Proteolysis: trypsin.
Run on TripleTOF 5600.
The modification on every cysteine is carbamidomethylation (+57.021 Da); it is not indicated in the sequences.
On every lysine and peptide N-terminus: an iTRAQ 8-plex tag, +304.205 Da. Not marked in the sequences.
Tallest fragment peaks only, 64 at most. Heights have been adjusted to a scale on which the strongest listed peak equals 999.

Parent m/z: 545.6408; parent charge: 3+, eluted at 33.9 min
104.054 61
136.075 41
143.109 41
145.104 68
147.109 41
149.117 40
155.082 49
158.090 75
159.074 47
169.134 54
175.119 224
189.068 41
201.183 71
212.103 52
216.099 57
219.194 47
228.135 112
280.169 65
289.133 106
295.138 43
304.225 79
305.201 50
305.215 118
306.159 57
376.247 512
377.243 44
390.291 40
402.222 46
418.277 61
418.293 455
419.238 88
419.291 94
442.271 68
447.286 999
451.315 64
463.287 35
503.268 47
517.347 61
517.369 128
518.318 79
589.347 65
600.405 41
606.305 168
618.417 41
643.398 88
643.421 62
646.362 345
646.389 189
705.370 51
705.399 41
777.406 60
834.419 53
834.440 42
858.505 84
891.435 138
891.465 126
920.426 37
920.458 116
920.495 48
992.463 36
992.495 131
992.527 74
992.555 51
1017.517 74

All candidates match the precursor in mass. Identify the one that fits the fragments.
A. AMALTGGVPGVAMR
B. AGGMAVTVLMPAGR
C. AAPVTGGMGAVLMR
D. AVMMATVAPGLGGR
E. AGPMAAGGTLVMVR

AAPVTGGMGAVLMR, listed as C.

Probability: 99%
Labelled peaks: 104.054 (Imm-M) | 158.090 (y(1)-17) | 175.119 (y(1)) | 189.068 (internal-GM) | 216.099 (internal-TGG) | 228.135 (internal-GAV) | 289.133 (y(2)-17) | 305.215 (cleaved tag) | 306.159 (y(2)) | 376.247 (b(1)) | 402.222 (y(3)-17) | 419.238 (y(3)) | 419.291 (a(2)) | 447.286 (b(2)) | 518.318 (y(4)) | 589.347 (y(5)) | 643.398 (b(4)) | 646.362 (y(6)) | 777.406 (y(7)) | 834.440 (y(8)) | 858.505 (b(7)) | 891.465 (y(9)) | 992.495 (y(10))